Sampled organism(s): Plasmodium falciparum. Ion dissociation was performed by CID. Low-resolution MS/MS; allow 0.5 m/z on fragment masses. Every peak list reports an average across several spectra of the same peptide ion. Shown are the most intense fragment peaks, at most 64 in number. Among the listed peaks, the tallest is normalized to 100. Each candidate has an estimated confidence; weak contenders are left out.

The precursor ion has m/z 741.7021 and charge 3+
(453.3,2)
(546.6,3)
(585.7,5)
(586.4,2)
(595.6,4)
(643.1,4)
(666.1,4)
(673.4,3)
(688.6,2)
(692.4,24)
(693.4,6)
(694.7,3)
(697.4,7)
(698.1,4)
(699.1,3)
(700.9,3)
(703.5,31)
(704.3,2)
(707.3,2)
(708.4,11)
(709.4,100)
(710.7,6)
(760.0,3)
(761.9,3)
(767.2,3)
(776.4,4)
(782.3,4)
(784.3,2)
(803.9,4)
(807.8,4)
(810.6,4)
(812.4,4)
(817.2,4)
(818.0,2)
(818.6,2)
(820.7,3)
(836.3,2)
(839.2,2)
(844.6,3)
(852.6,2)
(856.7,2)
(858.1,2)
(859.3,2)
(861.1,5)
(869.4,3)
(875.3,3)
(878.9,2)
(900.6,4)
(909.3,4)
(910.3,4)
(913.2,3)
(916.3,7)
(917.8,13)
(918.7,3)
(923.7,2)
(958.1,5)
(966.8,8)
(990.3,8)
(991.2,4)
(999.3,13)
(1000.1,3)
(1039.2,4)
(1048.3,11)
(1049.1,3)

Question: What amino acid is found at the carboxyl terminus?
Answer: K, lysine.

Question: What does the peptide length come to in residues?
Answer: Peptide length = 19 residues.

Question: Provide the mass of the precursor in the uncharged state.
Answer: That works out to 2222.084 Da: (m/z − 1.00728) × 3.

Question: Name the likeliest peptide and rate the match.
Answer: KYINASNLEHVNS[Phospho]NGINKK
Posterior probability: 98%
Other contenders: nothing close

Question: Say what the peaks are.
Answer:
  709.4 p-H3PO4³⁺
  692.4 b12²⁺
  999.3 y18-H3PO4²⁺
  917.8 b16²⁺ or y17-H3PO4²⁺
  1048.3 y18²⁺
  812.4 b15-H3PO4²⁺
  673.4 y6